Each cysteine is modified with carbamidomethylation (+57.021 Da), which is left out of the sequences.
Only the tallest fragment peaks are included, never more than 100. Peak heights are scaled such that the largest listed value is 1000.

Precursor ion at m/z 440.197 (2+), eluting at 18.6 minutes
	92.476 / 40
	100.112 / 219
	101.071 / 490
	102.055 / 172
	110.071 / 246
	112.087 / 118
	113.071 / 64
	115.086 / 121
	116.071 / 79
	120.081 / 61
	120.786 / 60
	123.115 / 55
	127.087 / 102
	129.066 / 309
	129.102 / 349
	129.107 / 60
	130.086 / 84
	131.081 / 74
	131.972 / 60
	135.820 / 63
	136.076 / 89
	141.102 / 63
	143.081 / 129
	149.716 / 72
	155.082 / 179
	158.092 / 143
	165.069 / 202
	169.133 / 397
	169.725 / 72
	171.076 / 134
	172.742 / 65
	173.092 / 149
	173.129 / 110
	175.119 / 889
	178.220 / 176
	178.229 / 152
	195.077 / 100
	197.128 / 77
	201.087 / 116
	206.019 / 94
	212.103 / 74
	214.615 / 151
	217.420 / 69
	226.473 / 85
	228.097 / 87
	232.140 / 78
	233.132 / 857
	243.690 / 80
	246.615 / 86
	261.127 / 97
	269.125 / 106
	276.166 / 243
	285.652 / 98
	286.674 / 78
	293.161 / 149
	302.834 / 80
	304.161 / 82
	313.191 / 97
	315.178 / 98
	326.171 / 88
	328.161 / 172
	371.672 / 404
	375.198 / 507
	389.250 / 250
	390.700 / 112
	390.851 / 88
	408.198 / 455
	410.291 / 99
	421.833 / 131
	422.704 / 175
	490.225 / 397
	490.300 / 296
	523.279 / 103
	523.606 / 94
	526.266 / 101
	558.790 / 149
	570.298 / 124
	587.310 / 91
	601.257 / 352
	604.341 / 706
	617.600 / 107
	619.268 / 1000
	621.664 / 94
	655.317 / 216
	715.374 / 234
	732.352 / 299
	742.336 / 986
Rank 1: M[Oxidation]IEDAER
Confidence in the match: 0.99
Alternative assignments: n/a
Monoisotopic mass: 878.3804 Da
Intensity explained: 33%
Bonds covered: 6 of 6
Protein match: Cystathionine beta-synthase (CBS, P35520)
Position in protein: 126-132
Species: Homo sapiens
Residues whose order the peaks leave open: none
Peak identities: immonium E (102.055) | immonium R-17 (112.087) | y1-17 (158.092) | y1 (175.119) | b2-64 (197.128) | a2 (233.132) | b2 (261.127) | y2 (304.161) | b3-64 (326.171) | y3 (375.198) | p-64^2 (408.198) | y4 (490.225) | y5-18 (601.257) | y5 (619.268) | y6 (732.352)

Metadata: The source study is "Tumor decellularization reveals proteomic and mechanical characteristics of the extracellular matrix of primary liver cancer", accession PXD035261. Species: Homo sapiens. Protease for the digest: trypsin. Instrument: Orbitrap Fusion Lumos (fragmentation by HCD).